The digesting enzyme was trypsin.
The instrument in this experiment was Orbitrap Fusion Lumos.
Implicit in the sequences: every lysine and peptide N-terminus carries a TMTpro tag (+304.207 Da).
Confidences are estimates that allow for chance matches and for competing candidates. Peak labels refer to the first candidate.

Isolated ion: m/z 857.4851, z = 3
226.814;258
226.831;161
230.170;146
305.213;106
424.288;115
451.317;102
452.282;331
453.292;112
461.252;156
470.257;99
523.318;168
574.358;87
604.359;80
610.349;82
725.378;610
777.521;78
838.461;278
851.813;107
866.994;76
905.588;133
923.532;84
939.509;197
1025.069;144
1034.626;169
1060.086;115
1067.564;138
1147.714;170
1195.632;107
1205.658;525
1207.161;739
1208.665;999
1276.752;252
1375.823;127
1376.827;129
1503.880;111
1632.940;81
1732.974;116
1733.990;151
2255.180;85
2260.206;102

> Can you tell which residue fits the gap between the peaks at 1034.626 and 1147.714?
The spacing comes out at 113.088. That corresponds to leucine or isoleucine (L/I), residue mass 113.084.

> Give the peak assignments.
777.52 (y4), 905.59 (y5), 453.29 (y5++), 1034.63 (y6), 1147.71 (y7), 574.36 (y7++), 1276.75 (y8), 1375.82 (y9), 1503.88 (y10), 1732.97 (y12), 866.99 (y12++), 923.53 (y13++), 1060.09 (y16++), 452.28 (b1), 523.32 (b2), 610.35 (b3), 725.38 (b4), 838.46 (b5), 939.51 (b6), 1067.56 (b7), 1195.63 (b8), 424.29 (a1), 851.81 (precursor-NH3+++), 470.26 (int. QVEL), 305.21 (whole tag), 1376.83 (y9 M+1), 1733.99 (y12 M+1)

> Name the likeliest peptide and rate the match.
  FASDITQQVELEQAVKR | very high, 99%